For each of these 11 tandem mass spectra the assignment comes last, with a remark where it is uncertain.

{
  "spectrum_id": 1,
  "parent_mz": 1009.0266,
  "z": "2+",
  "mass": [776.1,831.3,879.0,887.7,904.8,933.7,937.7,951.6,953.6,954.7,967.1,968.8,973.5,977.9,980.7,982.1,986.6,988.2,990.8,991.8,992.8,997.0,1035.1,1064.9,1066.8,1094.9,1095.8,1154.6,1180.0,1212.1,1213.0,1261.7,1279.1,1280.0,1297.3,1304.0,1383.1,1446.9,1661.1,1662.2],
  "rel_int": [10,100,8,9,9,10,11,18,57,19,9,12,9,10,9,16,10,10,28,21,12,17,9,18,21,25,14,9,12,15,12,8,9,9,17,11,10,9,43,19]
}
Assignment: DAGIPVGEVLIGDYTQLEK
Match confidence: 90%
Chemical formula: C90H145N21O31 | Calculated monoisotopic mass: 2016.0415 Da | Bonds covered: 6 of 18
Matched peaks:
* 831.3 = y15++
* 953.6 = y8
* 1661.1 = y15
* 1066.8 = y9
* 954.7 = y8 iso1
* 1662.2 = y15 iso1
* 1064.9 = b11
* 1180.0 = y10
* 933.7 = b10-H2O
* 1279.1 = y11
* 1280.0 = y11 iso1
* 1446.9 = y13-H2O
* 887.7 = y16++

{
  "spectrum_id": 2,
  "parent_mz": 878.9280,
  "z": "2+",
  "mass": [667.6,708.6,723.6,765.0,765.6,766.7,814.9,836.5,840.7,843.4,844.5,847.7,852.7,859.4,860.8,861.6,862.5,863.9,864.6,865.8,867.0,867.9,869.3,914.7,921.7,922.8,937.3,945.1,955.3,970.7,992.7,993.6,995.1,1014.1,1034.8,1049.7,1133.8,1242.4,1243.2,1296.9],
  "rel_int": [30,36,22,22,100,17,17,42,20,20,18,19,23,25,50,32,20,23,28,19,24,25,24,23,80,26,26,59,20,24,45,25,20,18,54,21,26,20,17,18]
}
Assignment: VDMDYVLGVGGFDLEK
Match confidence: 90%
Chemical formula: C79H121N17O26S | Calculated monoisotopic mass: 1755.8389 Da | Bonds covered: 7 of 15
Matched peaks:
* 765.6 = y7
* 921.7 = y9
* 1034.8 = y10
* 992.7 = b9
* 836.5 = b7
* 708.6 = y6
* 864.6 = y8
* 922.8 = y9 iso1
* 1133.8 = y11
* 993.6 = b9 iso1
* 723.6 = b6
* 1049.7 = b10
* 865.8 = y8 iso1
* 1296.9 = y12
* 766.7 = y7 iso1

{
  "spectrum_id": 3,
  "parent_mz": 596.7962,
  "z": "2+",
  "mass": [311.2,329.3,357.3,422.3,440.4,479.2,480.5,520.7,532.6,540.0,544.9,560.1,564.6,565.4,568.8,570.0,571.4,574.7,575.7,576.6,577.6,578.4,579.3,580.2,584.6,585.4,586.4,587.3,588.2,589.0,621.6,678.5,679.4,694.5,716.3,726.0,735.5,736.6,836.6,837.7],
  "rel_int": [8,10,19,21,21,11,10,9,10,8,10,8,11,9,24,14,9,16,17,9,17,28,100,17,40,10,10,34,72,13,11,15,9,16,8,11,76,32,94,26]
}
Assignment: EGAVTGGPEFTK
Match confidence: 90%
Chemical formula: C52H81N13O19 | Calculated monoisotopic mass: 1191.5772 Da | Bonds covered: 5 of 11
Matched peaks:
* 836.6 = y8
* 735.5 = y7
* 588.2 = prec-H2O++
* 736.6 = y7 iso1
* 837.7 = y8 iso1
* 440.4 = b5-H2O
* 357.3 = b4
* 678.5 = y6
* 621.6 = y5
* 532.6 = y11++
* 329.3 = a4

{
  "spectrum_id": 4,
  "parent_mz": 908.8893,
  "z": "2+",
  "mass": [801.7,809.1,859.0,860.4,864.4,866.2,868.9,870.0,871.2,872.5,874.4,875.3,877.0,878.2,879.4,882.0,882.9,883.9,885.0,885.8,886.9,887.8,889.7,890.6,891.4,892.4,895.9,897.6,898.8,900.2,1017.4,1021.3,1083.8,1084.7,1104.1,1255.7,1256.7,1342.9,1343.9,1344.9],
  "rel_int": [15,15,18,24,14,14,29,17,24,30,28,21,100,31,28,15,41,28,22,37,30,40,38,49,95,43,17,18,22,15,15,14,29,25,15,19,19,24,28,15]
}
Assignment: SSQTASGDGGM(ox)DNVSIM(ox)K
Match confidence: 60%
Matched peaks:
* 1255.7 = y12
* 900.2 = prec-H2O++

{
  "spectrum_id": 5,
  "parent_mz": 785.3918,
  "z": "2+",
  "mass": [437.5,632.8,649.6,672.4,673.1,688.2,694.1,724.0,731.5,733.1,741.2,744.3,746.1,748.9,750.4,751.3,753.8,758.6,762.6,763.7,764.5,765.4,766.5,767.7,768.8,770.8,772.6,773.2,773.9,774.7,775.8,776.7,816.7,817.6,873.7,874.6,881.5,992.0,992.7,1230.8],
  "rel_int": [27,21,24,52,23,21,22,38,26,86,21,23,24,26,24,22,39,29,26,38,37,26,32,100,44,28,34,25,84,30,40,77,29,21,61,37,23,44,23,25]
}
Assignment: ILIDQGDDDKFYK
Match confidence: 60%
Matched peaks:
* 776.7 = prec-H2O++
* 672.4 = y11++

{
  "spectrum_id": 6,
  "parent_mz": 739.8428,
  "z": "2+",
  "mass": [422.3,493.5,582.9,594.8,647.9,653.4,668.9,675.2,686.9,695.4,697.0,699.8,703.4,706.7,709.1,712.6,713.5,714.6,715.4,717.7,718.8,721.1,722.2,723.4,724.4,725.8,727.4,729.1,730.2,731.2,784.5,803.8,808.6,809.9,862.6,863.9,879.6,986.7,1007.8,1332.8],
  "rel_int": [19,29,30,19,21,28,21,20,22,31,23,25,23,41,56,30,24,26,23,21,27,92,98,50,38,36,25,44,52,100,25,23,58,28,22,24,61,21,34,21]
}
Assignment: EDVQQAADEAFQK
Match confidence: 99%
Chemical formula: C62H95N17O25 | Calculated monoisotopic mass: 1477.6685 Da | Bonds covered: 6 of 12
Matched peaks:
* 731.2 = prec-H2O++
* 879.6 = y8
* 808.6 = y7
* 1007.8 = y9
* 493.5 = y4
* 653.4 = b6-H2O
* 862.6 = y8-NH3
* 1332.8 = b12
* 986.7 = b9
* 422.3 = y3

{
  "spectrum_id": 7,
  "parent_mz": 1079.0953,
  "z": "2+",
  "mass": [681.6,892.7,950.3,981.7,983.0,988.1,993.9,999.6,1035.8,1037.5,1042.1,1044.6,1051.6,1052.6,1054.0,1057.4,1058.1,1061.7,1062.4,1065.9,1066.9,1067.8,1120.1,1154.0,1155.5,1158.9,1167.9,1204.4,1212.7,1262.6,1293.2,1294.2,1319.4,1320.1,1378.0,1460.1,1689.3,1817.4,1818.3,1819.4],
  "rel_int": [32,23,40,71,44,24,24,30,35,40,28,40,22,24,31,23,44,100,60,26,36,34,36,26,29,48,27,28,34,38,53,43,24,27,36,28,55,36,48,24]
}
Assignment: ETAYEVLLASVGATAGLVAPPK
Match confidence: 60%
Matched peaks:
* 981.7 = y11
* 1818.3 = b19 iso1
* 1817.4 = b19
* 681.6 = y7
* 1167.9 = y13

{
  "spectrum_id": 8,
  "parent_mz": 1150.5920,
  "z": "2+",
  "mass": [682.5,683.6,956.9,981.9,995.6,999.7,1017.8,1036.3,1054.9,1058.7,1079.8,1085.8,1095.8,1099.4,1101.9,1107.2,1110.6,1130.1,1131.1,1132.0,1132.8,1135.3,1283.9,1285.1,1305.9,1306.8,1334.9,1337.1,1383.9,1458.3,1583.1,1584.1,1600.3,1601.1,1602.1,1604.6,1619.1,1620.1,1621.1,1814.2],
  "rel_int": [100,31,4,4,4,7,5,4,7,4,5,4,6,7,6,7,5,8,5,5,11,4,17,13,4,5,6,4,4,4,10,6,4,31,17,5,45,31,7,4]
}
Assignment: GTSGLASEGSGIGATSDAVPPSLLR
Match confidence: 60%
Matched peaks:
* 682.5 = y6
* 1619.1 = b19
* 1620.1 = b19 iso1
* 683.6 = y6 iso1
* 1601.1 = b19-H2O
* 1602.1 = b19-H2O iso1
* 1283.9 = y13
* 1285.1 = y13 iso1
* 1054.9 = y10
* 1017.8 = b12
* 1305.9 = a16
* 1814.2 = y19

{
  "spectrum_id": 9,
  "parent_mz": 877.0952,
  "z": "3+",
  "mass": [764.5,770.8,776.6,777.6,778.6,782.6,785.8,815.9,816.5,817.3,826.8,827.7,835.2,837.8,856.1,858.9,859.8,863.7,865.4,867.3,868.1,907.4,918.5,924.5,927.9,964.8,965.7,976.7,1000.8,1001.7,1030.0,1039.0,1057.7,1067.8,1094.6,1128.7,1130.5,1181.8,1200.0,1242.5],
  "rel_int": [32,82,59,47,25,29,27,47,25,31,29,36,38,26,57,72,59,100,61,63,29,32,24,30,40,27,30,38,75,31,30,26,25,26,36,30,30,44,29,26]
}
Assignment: GVNPDEAVAFGAAVQGGILSGEGGDDVK
Match confidence: 90%
Chemical formula: C112H177N31O42 | Calculated monoisotopic mass: 2628.2667 Da | Bonds covered: 8 of 27
Matched peaks:
* 863.7 = y9
* 1000.8 = b10
* 776.6 = y8
* 815.9 = y18++
* 927.9 = b20++
* 976.7 = y10
* 827.7 = b18++
* 1001.7 = b10 iso1
* 924.5 = y20++
* 1128.7 = b12
* 782.6 = b8
* 1242.5 = b27++
* 1057.7 = b11

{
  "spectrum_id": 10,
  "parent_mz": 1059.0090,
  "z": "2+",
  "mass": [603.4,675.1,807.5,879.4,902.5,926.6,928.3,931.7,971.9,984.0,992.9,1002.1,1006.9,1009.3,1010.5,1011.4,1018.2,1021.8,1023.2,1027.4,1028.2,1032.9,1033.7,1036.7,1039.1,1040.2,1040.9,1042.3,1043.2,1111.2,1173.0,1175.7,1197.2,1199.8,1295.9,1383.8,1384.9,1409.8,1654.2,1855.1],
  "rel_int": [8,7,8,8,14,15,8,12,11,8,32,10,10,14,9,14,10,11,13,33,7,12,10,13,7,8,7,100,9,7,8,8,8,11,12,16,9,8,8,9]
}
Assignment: (ac)-M(ox)EAAAAAAEGNFTGVLVHSGR
Match confidence: 60%
Matched peaks:
* 1027.4 = b11-H2O
* 971.9 = b20++
* 807.5 = y8-NH3
* 603.4 = b6
* 1028.2 = b11-H2O iso1

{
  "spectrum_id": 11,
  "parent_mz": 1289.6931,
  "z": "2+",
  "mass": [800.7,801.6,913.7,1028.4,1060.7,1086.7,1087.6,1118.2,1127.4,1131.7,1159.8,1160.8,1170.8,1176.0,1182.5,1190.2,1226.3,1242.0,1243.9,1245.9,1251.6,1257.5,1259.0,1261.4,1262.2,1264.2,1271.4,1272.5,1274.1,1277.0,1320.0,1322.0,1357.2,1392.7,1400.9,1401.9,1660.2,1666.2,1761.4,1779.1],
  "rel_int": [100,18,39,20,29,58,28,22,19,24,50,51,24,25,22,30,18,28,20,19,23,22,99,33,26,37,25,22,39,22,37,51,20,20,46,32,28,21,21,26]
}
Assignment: AGLVTSAATFVAVASTAFLPEDNVVK
Match confidence: 60%
Matched peaks:
* 800.7 = y7
* 913.7 = y8
* 1320.0 = y12
* 1060.7 = y9
* 1660.2 = y16
* 1242.0 = b14-H2O
* 1779.1 = b19
* 1170.8 = b13-H2O
* 1131.7 = y10
* 1666.2 = b18
* 801.6 = y7 iso1

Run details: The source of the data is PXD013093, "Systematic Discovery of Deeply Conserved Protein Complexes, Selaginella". Species sampled: Selaginella moellendorffii. Native extract in Tris/NaCl/NP40 buffer; SEC or triple-column ion exchange (PolyWax, PolyWax, PolyCAT) HPLC fractionation; SP3 or ultrafiltration buffer exchange, reduction/alkylation, trypsin digest, C18 desalting; 75 min data-dependent LC-MS/MS on Orbitrap Fusion/Lumos. Digested with trypsin. MS instrument: Orbitrap Fusion Lumos. Low-resolution MS/MS; allow 0.5 m/z on fragment masses.